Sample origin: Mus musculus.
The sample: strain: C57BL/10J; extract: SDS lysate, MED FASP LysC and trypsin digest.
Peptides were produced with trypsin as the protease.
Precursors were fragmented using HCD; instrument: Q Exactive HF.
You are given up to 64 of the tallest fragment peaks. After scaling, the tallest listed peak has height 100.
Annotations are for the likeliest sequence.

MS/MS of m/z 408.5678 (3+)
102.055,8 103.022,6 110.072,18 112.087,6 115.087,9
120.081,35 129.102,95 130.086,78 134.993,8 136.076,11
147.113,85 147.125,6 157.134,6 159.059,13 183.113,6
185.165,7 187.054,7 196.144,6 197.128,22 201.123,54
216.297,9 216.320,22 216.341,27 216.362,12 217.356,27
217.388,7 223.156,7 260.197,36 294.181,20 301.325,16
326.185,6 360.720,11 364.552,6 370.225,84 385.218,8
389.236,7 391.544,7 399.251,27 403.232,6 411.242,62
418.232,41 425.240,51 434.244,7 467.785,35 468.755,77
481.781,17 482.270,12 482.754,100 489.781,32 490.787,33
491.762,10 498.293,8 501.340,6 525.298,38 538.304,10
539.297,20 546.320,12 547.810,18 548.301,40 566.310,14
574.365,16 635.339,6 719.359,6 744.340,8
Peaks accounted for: {"147.113": "y1", "260.197": "y2", "389.236": "y3", "498.293": "y7^2+", "370.225": "y8^3+", "385.218": "b3", "418.232": "b6^2+", "482.754": "b7^2+", "539.297": "b8^2+", "129.102": "y1-18", "130.086": "y1-17", "489.781": "y7-17^2+", "546.320": "y8-17^2+", "201.123": "a2", "102.055": "Imm-E", "112.087": "Imm-R-17", "120.081": "Imm-F"}
Candidate: DIRFFREIK
Match confidence: 0.99
Error: -0.5 ppm
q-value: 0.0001
Protein match: WASH complex subunit 4 (Washc4, Q3UMB9)
Location: 869-877
Protein's organism: Mus musculus
Neutral mass: 1222.682 Da